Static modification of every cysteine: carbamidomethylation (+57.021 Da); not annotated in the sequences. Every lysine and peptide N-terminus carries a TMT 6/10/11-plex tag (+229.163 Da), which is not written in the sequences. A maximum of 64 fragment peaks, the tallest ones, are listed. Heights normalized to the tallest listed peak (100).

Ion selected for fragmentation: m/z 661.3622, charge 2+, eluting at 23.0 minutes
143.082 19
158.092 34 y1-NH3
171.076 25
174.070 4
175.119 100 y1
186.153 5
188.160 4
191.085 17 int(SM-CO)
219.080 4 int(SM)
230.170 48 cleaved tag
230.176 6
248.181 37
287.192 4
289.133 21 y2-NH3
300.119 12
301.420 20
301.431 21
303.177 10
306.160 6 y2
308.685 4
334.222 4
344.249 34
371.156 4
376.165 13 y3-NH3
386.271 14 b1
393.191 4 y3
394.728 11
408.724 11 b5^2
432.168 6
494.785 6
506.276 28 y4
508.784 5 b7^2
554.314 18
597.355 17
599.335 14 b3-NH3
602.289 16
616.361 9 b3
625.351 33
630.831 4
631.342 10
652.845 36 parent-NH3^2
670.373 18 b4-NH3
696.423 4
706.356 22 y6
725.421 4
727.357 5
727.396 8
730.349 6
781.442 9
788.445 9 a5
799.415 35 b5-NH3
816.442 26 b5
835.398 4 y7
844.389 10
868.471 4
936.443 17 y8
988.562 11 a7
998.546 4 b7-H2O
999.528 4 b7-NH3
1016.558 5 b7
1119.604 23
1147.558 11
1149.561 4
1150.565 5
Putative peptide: RTEAELSMR [99%]
Modified residues: only the fixed ones
Chemical formula: C51[13C]4H97N16[15N]O18S
Calculated mass: 1320.7023 Da
Precursor error: +5.7 ppm
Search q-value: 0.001
Protein: SRC kinase signaling inhibitor 1 (Srcin1, A0A571BG39)
Location: 689-697
Protein's organism: Mus musculus
Residues the ladder does not order: A4-E5

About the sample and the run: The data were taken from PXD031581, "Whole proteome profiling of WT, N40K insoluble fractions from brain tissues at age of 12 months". The sample was prepared from Mus musculus. Sample details: run type: fraction series; material: hippocampus; time: 12 months of age; extract: RIPA-insoluble fraction (8 M urea, 2% SDS); tmt mix: wild type and N40K transgenic; fraction: 25. The peptides come from proteins digested with trypsin. Spectra from Q Exactive HF, fragmentation method HCD.